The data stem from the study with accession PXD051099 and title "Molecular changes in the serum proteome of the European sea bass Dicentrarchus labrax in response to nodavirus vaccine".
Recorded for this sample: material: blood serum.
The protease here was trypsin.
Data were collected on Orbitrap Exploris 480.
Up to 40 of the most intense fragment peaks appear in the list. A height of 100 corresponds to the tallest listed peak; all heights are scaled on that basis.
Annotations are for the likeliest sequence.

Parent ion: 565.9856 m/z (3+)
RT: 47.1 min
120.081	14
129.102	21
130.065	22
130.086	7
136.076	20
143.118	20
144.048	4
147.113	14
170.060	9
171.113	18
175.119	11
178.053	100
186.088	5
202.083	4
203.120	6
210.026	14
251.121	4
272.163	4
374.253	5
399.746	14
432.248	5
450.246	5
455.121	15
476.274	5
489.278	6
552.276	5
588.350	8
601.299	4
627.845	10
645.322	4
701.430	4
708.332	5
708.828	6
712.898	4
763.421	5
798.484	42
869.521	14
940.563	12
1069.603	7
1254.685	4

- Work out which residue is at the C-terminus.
  Arginine, i.e. R.

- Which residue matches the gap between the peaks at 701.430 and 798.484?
  Subtraction gives 97.054, which matches the residue mass of proline (P) (97.053).

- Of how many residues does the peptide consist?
  The peptide is 17 residues long.

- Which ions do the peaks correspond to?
  143.118 (a2), 171.113 (b2), 175.119 (y1), 272.163 (b3), 374.253 (y3), 399.746 (y7(2+)), 489.278 (y4), 588.350 (y5), 627.845 (y12(2+)), 701.430 (y6), 712.898 (y14(2+)), 763.421 (y15(2+)), 798.484 (y7), 869.521 (y8), 940.563 (y9), 1069.603 (y10), 1254.685 (y12)

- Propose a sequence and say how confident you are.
  1. VATGLGQEAAPLVDKAR	99%

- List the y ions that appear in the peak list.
  y1, y3, y4, y5, y6, y7, y8, y9, y10, y12, y14 and y15.